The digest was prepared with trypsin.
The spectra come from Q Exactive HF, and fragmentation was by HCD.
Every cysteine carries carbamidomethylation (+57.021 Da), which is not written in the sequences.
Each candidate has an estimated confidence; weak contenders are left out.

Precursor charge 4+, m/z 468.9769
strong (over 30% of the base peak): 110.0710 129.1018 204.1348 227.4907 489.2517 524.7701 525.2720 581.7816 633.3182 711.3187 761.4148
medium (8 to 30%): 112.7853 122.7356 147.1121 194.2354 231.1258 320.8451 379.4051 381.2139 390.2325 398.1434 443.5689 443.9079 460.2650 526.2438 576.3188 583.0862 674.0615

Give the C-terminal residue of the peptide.
The residue is lysine (K).

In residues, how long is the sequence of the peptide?
It has 17 residues.

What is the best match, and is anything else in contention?
KHMENANASEKNESVGK 0.99

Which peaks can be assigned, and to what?
204.1348 = y2, 633.3182 = y6, 129.1018 = y1-H2O, 489.2517 = y9²⁺, 110.0710 = H immonium, 525.2720 = y10²⁺ isotope, 711.3187 = b6, 581.7816 = y11²⁺, 524.7701 = y10²⁺, 761.4148 = y7, 147.1121 = y1, 526.2438 = b4, 381.2139 = y7²⁺, 390.2325 = y4

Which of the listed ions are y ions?
y1, y2, y4, y6, y7, y9, y10 and y11.

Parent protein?
LIM domain and actin binding 1 (LIMA1, A0A3Q1MSV9), residues 686 to 702.

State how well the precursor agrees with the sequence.
Theoretical m/z 468.9772; mass error -0.6 ppm.